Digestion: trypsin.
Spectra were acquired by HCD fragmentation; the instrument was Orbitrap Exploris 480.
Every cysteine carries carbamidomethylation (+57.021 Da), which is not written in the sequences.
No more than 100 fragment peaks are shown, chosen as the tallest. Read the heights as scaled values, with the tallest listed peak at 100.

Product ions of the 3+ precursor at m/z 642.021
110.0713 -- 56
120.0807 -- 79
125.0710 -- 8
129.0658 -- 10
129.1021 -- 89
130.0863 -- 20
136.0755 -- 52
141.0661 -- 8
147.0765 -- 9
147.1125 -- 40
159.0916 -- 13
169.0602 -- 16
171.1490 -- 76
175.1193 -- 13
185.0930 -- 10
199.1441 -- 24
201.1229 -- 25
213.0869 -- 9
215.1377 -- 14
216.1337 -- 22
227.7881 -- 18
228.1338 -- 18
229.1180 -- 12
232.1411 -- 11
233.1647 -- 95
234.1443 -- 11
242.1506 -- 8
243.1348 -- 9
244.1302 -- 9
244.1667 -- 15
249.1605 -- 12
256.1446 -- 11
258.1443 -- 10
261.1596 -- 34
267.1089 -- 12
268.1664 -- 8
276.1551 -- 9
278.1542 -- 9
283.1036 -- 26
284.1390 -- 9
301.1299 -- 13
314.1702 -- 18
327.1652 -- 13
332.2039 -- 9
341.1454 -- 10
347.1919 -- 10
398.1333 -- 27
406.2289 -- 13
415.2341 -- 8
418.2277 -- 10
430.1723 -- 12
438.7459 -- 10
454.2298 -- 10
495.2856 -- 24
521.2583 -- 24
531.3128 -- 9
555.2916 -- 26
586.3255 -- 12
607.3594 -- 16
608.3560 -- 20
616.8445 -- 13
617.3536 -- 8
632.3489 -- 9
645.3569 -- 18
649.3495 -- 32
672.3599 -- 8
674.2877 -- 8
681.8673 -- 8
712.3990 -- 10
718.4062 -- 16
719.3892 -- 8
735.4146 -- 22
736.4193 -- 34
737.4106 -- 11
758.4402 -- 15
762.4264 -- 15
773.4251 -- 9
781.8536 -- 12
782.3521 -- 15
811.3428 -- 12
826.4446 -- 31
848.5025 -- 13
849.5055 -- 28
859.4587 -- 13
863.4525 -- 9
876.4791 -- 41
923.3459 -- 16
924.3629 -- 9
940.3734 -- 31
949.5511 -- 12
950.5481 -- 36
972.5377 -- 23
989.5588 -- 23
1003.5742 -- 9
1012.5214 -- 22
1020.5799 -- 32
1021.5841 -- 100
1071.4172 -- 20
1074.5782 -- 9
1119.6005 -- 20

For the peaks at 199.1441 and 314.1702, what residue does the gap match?
Taking the difference yields 115.0261, in agreement with aspartate (D), residue mass 115.0269.

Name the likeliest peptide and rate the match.
VVDIYSKFDVINLAAEK
ID confidence: almost certain

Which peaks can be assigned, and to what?
y1-18: 129.1021
immonium F: 120.0807
a2: 171.1490
immonium Y: 136.0755
y1: 147.1125
b2: 199.1441
y9: 972.5377
y1-17: 130.0863
y10: 1119.6005
y6: 645.3569
b3: 314.1702
y7: 758.4402
y4: 418.2277
y2-18: 258.1443
y3: 347.1919
y5: 531.3128
y15^2+: 863.4525
y2: 276.1551

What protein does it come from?
5'-AMP-activated protein kinase subunit gamma-1 (Prkag1, O54950), residues 236 to 252; number of other genes with the same peptide: 1.

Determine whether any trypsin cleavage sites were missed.
Missed cleavage count: 1; located after K7.

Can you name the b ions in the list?
b2 and b3.

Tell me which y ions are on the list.
y1, y2, y3, y4, y5, y6, y7, y9, y10 and y15.